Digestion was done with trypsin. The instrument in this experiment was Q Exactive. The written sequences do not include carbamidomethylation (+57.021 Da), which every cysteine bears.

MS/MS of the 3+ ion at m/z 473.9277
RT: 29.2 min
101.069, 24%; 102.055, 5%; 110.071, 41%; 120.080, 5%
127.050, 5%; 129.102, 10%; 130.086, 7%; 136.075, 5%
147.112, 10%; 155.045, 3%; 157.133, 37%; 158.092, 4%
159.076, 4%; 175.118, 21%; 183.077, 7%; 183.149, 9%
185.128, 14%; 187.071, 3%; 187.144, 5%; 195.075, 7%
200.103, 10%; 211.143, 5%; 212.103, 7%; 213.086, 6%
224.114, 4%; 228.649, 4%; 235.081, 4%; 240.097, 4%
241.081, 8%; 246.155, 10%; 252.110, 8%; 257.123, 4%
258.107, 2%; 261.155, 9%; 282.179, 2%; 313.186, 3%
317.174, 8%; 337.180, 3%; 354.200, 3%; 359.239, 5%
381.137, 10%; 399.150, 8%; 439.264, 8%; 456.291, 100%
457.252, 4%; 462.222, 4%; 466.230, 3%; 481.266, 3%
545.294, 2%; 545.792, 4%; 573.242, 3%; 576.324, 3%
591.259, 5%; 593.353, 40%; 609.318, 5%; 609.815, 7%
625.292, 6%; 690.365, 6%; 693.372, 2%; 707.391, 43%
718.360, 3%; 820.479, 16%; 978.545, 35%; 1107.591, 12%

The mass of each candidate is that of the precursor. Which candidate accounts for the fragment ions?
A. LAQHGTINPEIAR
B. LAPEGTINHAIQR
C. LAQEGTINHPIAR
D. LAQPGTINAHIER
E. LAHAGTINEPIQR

The answer is C, LAQEGTINHPIAR. Matched b and y fragment ions: 7 for A, 3 for B, 13 for C, 4 for D and 2 for E.

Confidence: 0.99
Fragment ions:
ion	m/z
imm. Q	101.069
imm. E	102.055
imm. H	110.071
a2	157.133
y1-NH3	158.092
GT internal	159.076
y1	175.118
PI-CO internal	183.149
b2	185.128
EG internal	187.071
AQ internal	200.103
PI internal	211.143
NH-CO internal	224.114
y4^2	228.649
QE-H2O internal	240.097
y2	246.155
NH internal	252.110
QE internal	258.107
PIA internal	282.179
b3	313.186
y6^2	354.200
y3	359.239
y4-NH3	439.264
y4	456.291
y9-NH3^2	481.266
y10-H2O^2	545.294
y5-NH3	576.324
y5	593.353
y11-H2O^2	609.318
y11-NH3^2	609.815
y6-NH3	690.365
y6	707.391
y7	820.479
y9	978.545
y10	1107.591